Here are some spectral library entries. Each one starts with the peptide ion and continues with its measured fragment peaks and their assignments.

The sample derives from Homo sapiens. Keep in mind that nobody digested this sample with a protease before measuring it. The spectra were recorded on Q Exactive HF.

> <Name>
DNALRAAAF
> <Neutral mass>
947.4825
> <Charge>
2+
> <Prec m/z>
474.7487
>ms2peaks
70.066 : 0.07 / 72.082 : 0.14 /
81.421 : 0.07 / 83.678 : 0.18 /
83.686 : 0.45 / 83.697 : 0.06 /
86.097 : 0.85 <imm. L/I> / 88.040 : 0.16 <a1> /
90.053 : 0.06 / 97.232 : 0.06 /
101.007 : 0.06 / 109.102 : 0.07 /
115.087 : 0.08 / 119.655 : 0.06 /
120.081 : 0.54 <imm. F> / 130.732 : 0.08 /
130.744 : 0.14 / 130.755 : 0.41 /
130.761 : 0.12 / 130.770 : 0.22 /
130.782 : 0.07 / 130.806 : 0.06 /
132.102 : 0.10 / 136.076 : 0.07 /
145.676 : 0.06 / 146.111 : 0.07 /
157.134 : 0.06 / 166.087 : 1.00 <y1> /
202.083 : 0.06 <a2> / 202.873 : 0.06 /
208.862 : 0.07 / 209.846 : 0.07 /
209.856 : 0.14 / 213.050 : 0.08 <b2-NH3> /
230.078 : 0.34 <b2> / 237.124 : 0.22 <y2> /
276.872 : 0.07 / 290.348 : 0.08 /
459.649 : 0.08 / 515.467 : 0.09 /
523.040 : 0.20 / 535.300 : 0.14 <y5> /
648.390 : 0.36 <y6> / 684.381 : 0.14 <a7> /
703.315 : 0.11 / 712.374 : 0.17 <b7> /
719.418 : 0.17 <y7> / 755.419 : 0.12
END
Probability: 0.99